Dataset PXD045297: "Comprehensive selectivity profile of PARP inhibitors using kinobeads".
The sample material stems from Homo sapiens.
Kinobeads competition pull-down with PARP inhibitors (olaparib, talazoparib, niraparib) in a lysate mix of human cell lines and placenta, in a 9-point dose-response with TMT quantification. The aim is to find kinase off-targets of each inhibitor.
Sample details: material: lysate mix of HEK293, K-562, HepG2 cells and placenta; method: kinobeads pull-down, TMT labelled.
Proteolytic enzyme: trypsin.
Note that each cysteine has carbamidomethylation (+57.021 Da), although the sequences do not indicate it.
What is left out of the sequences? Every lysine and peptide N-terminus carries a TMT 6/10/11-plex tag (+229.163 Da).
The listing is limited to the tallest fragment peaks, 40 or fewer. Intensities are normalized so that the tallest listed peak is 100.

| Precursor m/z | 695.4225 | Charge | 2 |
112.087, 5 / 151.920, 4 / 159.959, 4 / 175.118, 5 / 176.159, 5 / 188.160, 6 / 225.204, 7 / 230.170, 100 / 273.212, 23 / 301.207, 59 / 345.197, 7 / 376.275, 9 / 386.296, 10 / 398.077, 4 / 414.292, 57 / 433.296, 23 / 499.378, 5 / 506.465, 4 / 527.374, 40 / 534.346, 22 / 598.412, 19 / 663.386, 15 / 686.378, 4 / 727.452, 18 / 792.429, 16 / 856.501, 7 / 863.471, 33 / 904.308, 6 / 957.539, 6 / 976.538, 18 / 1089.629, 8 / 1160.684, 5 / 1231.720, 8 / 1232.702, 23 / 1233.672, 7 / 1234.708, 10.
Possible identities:
- ALIAEETGK: 0.99
Molecular formula: C56[13C]8H110N12[15N]2O19; Calculated monoisotopic mass: 1388.8281 Da; Backbone bonds with an ion: 8 of 8; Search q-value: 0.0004; Taxon: Homo sapiens; Precursor neutral mass: 1388.830 Da; Specificity: one end was not made by the enzyme
Peak annotations: [(376.275, "y(1)"), (433.296, "y(2)"), (534.346, "y(3)"), (663.386, "y(4)"), (792.429, "y(5)"), (863.471, "y(6)"), (976.538, "y(7)"), (1089.629, "y(8)"), (301.207, "b(1)"), (414.292, "b(2)"), (527.374, "b(3)"), (598.412, "b(4)"), (727.452, "b(5)"), (856.501, "b(6)"), (957.539, "b(7)"), (273.212, "a(1)"), (386.296, "a(2)"), (499.378, "a(3)"), (230.170, "intact tag")]